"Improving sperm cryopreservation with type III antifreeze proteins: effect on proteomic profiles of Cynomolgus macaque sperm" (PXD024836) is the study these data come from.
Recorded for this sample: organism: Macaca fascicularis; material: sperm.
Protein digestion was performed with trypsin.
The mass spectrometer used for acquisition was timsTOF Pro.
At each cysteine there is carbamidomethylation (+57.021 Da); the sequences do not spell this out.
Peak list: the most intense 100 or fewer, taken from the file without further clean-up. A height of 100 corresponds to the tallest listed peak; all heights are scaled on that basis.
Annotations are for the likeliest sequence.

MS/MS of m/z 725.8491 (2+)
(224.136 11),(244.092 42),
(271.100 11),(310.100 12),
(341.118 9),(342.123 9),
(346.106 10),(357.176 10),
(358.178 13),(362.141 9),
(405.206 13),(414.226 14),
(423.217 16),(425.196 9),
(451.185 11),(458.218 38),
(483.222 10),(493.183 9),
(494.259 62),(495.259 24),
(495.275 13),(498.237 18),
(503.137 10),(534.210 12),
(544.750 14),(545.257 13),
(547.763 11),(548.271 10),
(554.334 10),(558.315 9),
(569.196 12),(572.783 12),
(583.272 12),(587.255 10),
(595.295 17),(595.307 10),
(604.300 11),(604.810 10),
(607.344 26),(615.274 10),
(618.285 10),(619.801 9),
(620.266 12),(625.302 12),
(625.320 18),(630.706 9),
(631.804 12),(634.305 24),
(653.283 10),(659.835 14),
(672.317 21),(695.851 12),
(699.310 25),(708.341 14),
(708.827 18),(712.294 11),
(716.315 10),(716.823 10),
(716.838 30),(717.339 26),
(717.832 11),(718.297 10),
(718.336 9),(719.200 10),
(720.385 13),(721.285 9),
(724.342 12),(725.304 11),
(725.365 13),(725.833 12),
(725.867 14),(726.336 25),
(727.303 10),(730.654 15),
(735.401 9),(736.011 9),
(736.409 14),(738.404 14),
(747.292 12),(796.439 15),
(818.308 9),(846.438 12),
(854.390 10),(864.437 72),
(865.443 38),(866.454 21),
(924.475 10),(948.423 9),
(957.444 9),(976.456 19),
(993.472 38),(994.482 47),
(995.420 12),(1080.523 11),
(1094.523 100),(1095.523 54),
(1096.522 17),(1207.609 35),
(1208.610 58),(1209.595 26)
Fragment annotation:
| m/z | ion |
|---|---|
| 423.217 | y3 |
| 494.259 | y4 |
| 607.344 | y5 |
| 735.401 | y6 |
| 864.437 | y7 |
| 993.472 | y8 |
| 1094.523 | y9 |
| 547.763 | y9^2+ |
| 1207.609 | y10 |
| 604.300 | y10^2+ |
| 244.092 | b2 |
| 357.176 | b3 |
| 458.218 | b4 |
| 587.255 | b5 |
| 716.315 | b6 |
| 957.444 | b8 |
| 405.206 | y3-H2O |
| 846.438 | y7-H2O |
| 976.456 | y8-NH3 |
| 595.307 | y10-H2O^2+ |
| 659.835 | y11-NH3^2+ |
| 716.838 | precursor-H2O^2+ |
| 495.259 | y4 13C |
| 717.339 | precursor-H2O^2+ 13C |
| 865.443 | y7 13C |
| 866.454 | y7 13C2 |
| 994.482 | y8 13C |
| 1095.523 | y9 13C |
| 1096.522 | y9 13C2 |
Sequence: DQLTEEQIAEFK (0.99)
Molecular formula: C63H99N15O24; Theoretical neutral mass: 1449.6987 Da; Precursor mass error: -10.4 ppm; Cleavages seen: 8 of 11; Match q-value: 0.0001